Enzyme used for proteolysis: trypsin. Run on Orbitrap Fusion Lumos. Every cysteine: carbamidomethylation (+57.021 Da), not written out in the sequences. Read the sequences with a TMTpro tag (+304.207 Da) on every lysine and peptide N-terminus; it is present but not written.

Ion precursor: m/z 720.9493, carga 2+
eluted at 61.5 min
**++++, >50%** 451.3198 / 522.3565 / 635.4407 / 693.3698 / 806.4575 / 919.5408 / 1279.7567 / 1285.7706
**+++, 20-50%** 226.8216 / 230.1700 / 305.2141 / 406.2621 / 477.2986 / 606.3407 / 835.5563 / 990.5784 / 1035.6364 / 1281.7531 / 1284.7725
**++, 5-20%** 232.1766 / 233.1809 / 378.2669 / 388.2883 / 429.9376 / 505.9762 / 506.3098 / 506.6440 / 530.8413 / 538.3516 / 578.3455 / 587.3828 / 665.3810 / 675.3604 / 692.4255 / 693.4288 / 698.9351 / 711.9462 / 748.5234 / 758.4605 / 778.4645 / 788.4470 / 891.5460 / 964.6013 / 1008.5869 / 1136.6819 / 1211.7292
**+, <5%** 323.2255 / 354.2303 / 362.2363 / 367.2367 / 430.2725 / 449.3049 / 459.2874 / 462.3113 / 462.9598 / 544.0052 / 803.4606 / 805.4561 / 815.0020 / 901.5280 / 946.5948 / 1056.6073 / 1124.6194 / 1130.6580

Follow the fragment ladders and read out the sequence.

Precursor at m/z 720.9493 and 2+, hence neutral mass 1439.884 Da.

From a start of water plus a proton (19.018), the y ions read from the C-terminal end:
y1 451.3198: +432.3020 = K(+304.21)
y2 522.3565: +71.0367 = A
y3 635.4407: +113.0842 = L/I
y4 748.5234: +113.0827 = L/I
y5 835.5563: +87.0329 = S
y6 964.6013: +129.0450 = E
y7 1035.6364: +71.0351 = A
From the final y ion to the whole peptide (MH+): 405.25 = T with the terminal +304.21

b fragments, read from the N-terminus, starting with one proton (1.007):
b1 406.2621: +405.2548 = T with the terminal +304.21
b2 477.2986: +71.0365 = A
b3 606.3407: +129.0421 = E
b4 693.3698: +87.0291 = S
b5 806.4575: +113.0877 = L/I
b6 919.5408: +113.0833 = L/I
b7 990.5784: +71.0376 = A
Remainder from the last b ion to MH+ minus water: 432.30 = K(+304.21)

With a calculated mass of 1439.884 Da, TAESILAK is the matched peptide. The mass differences alone cannot distinguish L from I.

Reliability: near certain
Assigned peaks: 806.4575 is b_5; 919.5408 is b_6; 522.3565 is y_2; 451.3198 is y_1; 635.4407 is y_3; 693.3698 is b_4; 990.5784 is b_7; 606.3407 is b_3; 835.5563 is y_5; 406.2621 is b_1; 1035.6364 is y_7; 305.2141 is intact tag; 477.2986 is b_2; 788.4470 is b_5-H2O; 778.4645 is a_5; 711.9462 is prec-H2O++; 964.6013 is y_6; 748.5234 is y_4; 378.2669 is a_1; 578.3455 is a_3; 675.3604 is b_4-H2O; 891.5460 is a_6; 665.3810 is a_4; 449.3049 is a_2; 459.2874 is b_2-H2O; 946.5948 is y_6-H2O; 901.5280 is b_6-H2O